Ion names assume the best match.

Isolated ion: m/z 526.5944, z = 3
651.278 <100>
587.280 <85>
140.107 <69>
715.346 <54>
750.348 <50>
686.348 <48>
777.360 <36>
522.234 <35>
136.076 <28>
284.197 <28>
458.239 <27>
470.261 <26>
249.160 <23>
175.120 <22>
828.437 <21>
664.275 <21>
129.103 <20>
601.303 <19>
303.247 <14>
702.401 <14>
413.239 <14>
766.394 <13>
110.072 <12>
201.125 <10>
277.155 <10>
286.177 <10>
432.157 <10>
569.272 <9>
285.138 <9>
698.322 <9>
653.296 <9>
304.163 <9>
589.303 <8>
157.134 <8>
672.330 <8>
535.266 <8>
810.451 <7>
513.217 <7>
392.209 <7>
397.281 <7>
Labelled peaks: 175.120 -> y(1) +R, 304.163 -> y(2) +E, 522.234 -> y(4) +AM[Oxidation], 651.278 -> y(5) +E, 750.348 -> y(6) +V, 284.197 -> b(2) +VK[Propionyl], 413.239 -> b(3) +E, 470.261 -> b(4) +G, 601.303 -> b(5) +M, 715.346 -> b(6) +N, 828.437 -> b(7) +I, 458.239 -> y(4)-CH4SO, 587.280 -> y(5)-CH4SO, 686.348 -> y(6)-CH4SO, 698.322 -> b(6)-NH3, 432.157 -> internal EGMN
Best candidate: VK[Propionyl]EGMNIVEAM[Oxidation]ER
Estimated confidence: 0.50

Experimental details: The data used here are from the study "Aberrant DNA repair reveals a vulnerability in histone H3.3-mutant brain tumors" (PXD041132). Sample from Homo sapiens. Sample details: strain: U2OS; material: cells (histone gel bands from total extract). The peptides come from proteins digested with trypsin. Recorded with HCD fragmentation (instrument: Q Exactive HF).